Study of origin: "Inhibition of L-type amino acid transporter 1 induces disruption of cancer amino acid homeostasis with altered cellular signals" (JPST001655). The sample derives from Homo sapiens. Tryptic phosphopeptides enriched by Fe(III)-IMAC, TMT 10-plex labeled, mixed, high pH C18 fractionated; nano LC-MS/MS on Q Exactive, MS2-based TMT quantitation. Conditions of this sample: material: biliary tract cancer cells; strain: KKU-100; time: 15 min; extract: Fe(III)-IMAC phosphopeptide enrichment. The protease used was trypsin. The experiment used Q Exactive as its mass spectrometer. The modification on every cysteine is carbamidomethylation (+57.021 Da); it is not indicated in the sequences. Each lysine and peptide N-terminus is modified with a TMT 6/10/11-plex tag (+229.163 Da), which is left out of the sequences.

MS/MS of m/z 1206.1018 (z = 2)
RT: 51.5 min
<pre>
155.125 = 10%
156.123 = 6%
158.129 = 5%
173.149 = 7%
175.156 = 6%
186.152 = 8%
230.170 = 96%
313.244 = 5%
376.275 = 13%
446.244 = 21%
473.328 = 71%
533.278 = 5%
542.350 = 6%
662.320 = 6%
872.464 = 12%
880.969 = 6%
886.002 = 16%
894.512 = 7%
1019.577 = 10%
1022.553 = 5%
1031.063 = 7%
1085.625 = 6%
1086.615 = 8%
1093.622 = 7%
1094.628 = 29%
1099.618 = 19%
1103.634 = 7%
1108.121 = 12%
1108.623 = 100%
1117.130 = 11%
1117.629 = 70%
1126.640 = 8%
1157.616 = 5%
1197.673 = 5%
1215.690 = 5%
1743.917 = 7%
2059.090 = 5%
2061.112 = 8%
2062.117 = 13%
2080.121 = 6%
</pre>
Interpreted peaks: 230.170: cleaved tag, 376.275: y1, 446.244: b2, 473.328: y2, 533.278: b3, 542.350: y3-H3PO4, 662.320: b4, 1019.577: b5
Sequences that fit:
  TDSEKPFRGS[+79.9663]QS[+79.9663]PK (secure, 99%)
PTMs: phosphorylation on S10 and phosphorylation on S12; Monoisotopic mass: 2410.1903 Da; Mass error: -0.5 ppm; Bond coverage: 6 of 13; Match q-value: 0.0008; Measured neutral mass: 2410.189 Da; Order not shown by the fragments: T1-D2, P6-S12